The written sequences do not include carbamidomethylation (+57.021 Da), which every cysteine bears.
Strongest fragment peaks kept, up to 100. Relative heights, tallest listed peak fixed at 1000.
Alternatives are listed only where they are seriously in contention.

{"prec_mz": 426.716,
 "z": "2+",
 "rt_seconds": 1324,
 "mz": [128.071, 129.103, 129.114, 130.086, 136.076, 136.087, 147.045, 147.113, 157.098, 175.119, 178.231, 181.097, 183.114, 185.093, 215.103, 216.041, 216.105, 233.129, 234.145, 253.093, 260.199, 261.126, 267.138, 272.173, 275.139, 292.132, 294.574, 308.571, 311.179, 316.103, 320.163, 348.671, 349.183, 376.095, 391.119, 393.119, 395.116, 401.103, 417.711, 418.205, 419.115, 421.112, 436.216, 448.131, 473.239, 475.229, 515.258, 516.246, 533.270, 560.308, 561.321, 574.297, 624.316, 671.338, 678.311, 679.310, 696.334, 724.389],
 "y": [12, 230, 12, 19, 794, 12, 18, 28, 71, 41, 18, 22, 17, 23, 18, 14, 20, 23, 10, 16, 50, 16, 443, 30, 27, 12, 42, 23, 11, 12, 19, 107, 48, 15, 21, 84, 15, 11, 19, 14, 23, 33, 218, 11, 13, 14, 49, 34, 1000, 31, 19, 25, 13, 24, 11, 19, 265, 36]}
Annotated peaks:
175.12 → y1
349.18 → y3
436.22 → y4
533.27 → y5
267.14 → y5 2+
696.33 → y6
348.67 → y6 2+
157.10 → b2
320.16 → b3
678.31 → b7
515.26 → y5-H2O
516.25 → y5-NH3
679.31 → y6-NH3
129.10 → a2
417.71 → parent-H2O 2+
418.21 → parent-NH3 2+
185.09 → internal PS
233.13 → internal YP-CO
261.13 → internal YP
129.11 → imm. R
136.08 → imm. Y
Candidate peptides:
  GVYPSSSR - 99%
Mods: none; Calculated monoisotopic mass: 851.4137 Da; Backbone bonds with an ion: 5 of 7; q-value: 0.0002; Residues the ladder does not order: G1-V2

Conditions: The proteins underwent trypsin digestion. MS/MS on Orbitrap Fusion Lumos, fragmentation by HCD.